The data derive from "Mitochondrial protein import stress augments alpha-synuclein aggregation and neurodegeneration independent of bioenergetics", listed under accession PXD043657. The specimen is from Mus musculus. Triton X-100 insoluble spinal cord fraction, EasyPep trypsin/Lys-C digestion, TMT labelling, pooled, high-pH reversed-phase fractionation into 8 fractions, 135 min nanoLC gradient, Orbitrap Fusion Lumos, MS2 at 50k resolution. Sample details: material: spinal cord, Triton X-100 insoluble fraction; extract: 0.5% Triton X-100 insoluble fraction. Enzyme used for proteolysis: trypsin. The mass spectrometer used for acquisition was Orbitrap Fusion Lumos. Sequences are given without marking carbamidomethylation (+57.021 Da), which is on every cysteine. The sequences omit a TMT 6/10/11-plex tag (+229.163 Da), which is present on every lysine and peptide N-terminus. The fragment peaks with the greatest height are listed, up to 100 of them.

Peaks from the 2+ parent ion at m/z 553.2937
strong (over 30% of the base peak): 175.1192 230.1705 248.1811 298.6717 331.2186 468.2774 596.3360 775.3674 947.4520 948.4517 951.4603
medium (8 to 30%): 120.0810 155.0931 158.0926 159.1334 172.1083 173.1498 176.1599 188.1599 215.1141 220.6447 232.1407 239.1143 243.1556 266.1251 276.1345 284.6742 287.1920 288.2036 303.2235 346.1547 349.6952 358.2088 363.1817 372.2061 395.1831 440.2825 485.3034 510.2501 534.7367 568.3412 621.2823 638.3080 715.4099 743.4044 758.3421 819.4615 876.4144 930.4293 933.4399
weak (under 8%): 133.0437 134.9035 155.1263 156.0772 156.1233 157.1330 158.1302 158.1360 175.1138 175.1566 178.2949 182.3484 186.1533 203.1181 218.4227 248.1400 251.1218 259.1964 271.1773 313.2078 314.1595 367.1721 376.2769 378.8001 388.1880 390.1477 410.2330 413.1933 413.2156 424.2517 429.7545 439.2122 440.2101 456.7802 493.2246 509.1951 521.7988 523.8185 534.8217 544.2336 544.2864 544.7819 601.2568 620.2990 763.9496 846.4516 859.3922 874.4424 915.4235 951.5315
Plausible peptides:
1. THQFMGR, 99%
Formula: C45[13C]4H77N14[15N]O12S | Error: +2.4 ppm | Share of listed intensity explained: 44% | Cleavages seen: 6 of 6 | Protein: Sodium/potassium-transporting ATPase subunit beta-2 (Atp1b2, P14231) | Position in protein: 26-32 | Residues whose order the peaks leave open: none
Interpreted peaks: 120.0810 -> F immonium | 158.0926 -> y1-NH3 | 175.1192 -> y1 | 215.1141 -> y2-NH3 | 230.1705 -> tag ion | 232.1407 -> y2 | 303.2235 -> a1 | 331.2186 -> b1 | 346.1547 -> y3-NH3 | 363.1817 -> y3 | 372.2061 -> b4^2 | 388.1880 -> y6^2 | 413.1933 -> HQF internal | 440.2825 -> a2 | 468.2774 -> b2 | 493.2246 -> y4-NH3 | 510.2501 -> y4 | 544.2336 -> HQFM internal | 544.2864 -> precursor-H2O^2 | 544.7819 -> precursor-NH3^2 | 568.3412 -> a3 | 596.3360 -> b3 | 621.2823 -> y5-NH3 | 638.3080 -> y5 | 715.4099 -> a4 | 743.4044 -> b4 | 758.3421 -> y6-NH3 | 775.3674 -> y6 | 846.4516 -> a5 | 874.4424 -> b5